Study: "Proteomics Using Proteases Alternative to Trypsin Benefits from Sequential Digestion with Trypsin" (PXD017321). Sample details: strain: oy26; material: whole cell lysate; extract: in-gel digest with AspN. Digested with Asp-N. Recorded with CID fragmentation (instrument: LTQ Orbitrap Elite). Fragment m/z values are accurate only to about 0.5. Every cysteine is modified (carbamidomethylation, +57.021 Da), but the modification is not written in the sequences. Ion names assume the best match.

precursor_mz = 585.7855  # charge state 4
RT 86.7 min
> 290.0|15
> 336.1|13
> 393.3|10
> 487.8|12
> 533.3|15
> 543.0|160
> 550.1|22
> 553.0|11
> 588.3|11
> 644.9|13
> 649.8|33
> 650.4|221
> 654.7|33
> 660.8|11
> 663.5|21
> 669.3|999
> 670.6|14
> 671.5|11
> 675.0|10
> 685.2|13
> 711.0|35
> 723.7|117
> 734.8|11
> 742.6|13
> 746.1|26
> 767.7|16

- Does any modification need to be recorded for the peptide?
  No.

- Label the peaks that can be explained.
  654.7 is y10++, 711.0 is y11++, 550.1 is y13+++, 650.4 is y15+++, 669.3 is y16+++, 723.7 is y17+++ or b12-NH3++

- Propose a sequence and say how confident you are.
  DGYGWNNLILRCEFSKPRD, probability 0.99